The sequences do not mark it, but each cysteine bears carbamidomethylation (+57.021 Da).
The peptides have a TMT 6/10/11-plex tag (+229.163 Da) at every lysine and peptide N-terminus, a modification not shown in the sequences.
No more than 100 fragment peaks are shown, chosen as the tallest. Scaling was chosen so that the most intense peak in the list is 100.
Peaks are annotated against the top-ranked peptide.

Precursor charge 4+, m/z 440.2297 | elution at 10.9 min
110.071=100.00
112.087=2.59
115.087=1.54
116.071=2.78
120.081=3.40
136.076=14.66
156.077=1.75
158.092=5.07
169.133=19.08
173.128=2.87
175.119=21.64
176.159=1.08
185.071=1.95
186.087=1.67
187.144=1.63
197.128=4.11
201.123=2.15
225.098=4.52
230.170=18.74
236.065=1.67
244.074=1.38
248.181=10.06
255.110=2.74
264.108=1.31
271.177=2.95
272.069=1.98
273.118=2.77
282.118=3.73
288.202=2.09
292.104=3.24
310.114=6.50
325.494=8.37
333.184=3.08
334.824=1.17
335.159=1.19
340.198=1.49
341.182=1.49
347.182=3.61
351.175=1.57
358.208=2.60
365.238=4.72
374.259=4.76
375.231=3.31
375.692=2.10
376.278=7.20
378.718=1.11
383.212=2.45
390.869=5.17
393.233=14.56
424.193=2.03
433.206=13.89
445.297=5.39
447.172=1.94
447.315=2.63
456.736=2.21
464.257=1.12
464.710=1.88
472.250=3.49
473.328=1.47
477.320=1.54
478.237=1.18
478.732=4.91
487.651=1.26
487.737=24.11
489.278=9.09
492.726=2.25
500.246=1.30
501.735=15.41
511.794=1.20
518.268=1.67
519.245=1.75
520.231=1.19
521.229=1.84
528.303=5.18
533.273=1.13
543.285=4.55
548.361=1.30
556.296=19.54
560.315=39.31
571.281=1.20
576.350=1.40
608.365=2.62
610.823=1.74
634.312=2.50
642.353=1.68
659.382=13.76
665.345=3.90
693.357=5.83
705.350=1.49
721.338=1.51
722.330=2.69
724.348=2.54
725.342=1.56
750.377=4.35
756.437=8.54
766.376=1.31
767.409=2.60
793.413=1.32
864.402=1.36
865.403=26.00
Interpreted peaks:
mz,ion
175.119,y1 +R
288.202,y2 +L
375.231,y3 +S
489.278,y4 +N
560.315,y5 +A
659.382,y6 +V
756.437,y7 +P
378.718,y7++
533.273,y10++ +GDH
393.233,b1 +Y
556.296,b2 +Y
693.357,b3 +H
347.182,b3++
750.377,b4 +G
375.692,b4++
865.403,b5 +D
433.206,b5++
501.735,b6++ +H
334.824,b6+++
158.092,y1-NH3
271.177,y2-NH3
358.208,y3-NH3
472.250,y4-NH3
543.285,y5-NH3
642.353,y6-NH3
492.726,b6-H2O++
365.238,a1
528.303,a2
169.133,internal PV-CO
173.128,internal SL-CO
186.087,internal AN
197.128,internal PV
201.123,internal SL
255.110,internal ANS-H2O
273.118,internal ANS
310.114,internal HGD
447.172,internal HGDH
110.071,H immonium
112.087,R-NH3 immonium
136.076,Y immonium
230.170,intact tag
335.159,b6+++ isotope
Ranked matches:
* YYHGDHPVANSLR (confidence 0.99)
PTMs: only the fixed ones | Calculated mass: 1756.8848 Da | Share of listed intensity explained: 72% | Cleavages seen: 12 of 12 | Neutral mass: 1756.890 Da | Cleavage: one end was not made by the enzyme

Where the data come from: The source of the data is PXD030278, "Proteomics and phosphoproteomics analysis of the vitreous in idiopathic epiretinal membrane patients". organism=Homo sapiens. Peptides were produced with trypsin as the protease. Mass spectrometer: Orbitrap Exploris 480. Fragmentation method: HCD.